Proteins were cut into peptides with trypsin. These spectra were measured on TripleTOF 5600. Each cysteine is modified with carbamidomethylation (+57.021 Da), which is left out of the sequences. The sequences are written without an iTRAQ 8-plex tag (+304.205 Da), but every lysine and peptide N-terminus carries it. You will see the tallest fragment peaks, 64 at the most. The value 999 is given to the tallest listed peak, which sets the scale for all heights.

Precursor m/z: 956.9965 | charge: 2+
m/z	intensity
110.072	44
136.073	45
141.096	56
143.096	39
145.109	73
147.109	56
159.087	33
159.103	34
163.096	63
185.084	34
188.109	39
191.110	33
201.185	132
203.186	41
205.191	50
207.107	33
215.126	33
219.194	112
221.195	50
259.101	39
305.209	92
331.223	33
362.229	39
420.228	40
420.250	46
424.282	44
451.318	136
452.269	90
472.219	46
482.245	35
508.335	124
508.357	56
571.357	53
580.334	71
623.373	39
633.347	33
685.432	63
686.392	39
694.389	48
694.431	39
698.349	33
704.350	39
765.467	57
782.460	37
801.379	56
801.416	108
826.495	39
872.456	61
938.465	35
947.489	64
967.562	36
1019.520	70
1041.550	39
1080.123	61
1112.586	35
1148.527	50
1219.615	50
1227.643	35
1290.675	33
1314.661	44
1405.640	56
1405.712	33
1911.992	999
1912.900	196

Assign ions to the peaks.
451.318 y1 | 508.335 y2 | 623.373 y3 | 1041.550 y7 | 1112.586 y8 | 1227.643 y9 | 1314.661 y10 | 686.392 b3 | 801.416 b4 | 872.456 b5 | 1019.520 b6 | 1219.615 b8 | 1405.640 b10 | 424.282 a1 | 571.357 a2

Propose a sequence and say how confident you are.
FFSDAFEAAN[Deamidated]GK
Probability correct: 99%

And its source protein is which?
Subtilisin-like protease (Ahy_B04g073476, A0A444ZQH8), residues 195 to 206.

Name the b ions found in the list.
b3, b4, b5, b6, b8 and b10.